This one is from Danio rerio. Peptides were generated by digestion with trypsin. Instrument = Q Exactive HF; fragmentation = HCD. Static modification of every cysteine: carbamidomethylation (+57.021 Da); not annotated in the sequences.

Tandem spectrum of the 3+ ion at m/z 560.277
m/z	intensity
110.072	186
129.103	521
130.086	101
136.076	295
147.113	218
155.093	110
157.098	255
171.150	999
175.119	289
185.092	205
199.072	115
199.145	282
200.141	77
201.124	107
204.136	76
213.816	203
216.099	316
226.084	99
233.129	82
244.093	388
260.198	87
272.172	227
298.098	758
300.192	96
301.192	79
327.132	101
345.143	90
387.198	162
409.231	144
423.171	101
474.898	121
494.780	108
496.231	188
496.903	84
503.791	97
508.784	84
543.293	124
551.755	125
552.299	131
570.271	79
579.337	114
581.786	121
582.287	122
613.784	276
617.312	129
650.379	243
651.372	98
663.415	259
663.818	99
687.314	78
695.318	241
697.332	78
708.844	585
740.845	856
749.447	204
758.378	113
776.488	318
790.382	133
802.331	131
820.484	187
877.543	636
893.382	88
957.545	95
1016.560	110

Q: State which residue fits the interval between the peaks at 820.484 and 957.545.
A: The difference is 137.061, which corresponds to histidine (H), residue mass 137.059.

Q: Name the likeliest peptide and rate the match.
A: {"VVSCM[+15.9949]EHAVAAVHPR": 0.99}

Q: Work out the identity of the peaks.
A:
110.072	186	immonium H
129.103	521	unknown
130.086	101	unknown
136.076	295	unknown
147.113	218	unknown
155.093	110	unknown
157.098	255	unknown
171.150	999	a2
175.119	289	y1
185.092	205	unknown
199.072	115	unknown
199.145	282	b2
200.141	77	unknown
201.124	107	unknown
204.136	76	unknown
213.816	203	unknown
216.099	316	unknown
226.084	99	unknown
233.129	82	unknown
244.093	388	unknown
260.198	87	unknown
272.172	227	y2
298.098	758	unknown
300.192	96	unknown
301.192	79	unknown
327.132	101	unknown
345.143	90	unknown
387.198	162	unknown
409.231	144	y3
423.171	101	unknown
474.898	121	unknown
494.780	108	unknown
496.231	188	unknown
496.903	84	unknown
503.791	97	unknown
508.784	84	unknown
543.293	124	unknown
551.755	125	unknown
552.299	131	unknown
570.271	79	unknown
579.337	114	y5
581.786	121	unknown
582.287	122	unknown
613.784	276	unknown
617.312	129	y11 2+
650.379	243	y6
651.372	98	unknown
663.415	259	unknown
663.818	99	unknown
687.314	78	unknown
695.318	241	b13-H2O 2+
697.332	78	y12 2+
708.844	585	y13-CH4SO 2+
740.845	856	y13 2+
749.447	204	y7
758.378	113	y14-CH4SO 2+
776.488	318	unknown
790.382	133	y14 2+
802.331	131	unknown
820.484	187	y8
877.543	636	unknown
893.382	88	unknown
957.545	95	y9
1016.560	110	unknown

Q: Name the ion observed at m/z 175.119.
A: The peak at m/z 175.119 is assigned to y1, which represents the last residue (R), charge 1+.

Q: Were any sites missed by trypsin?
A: None.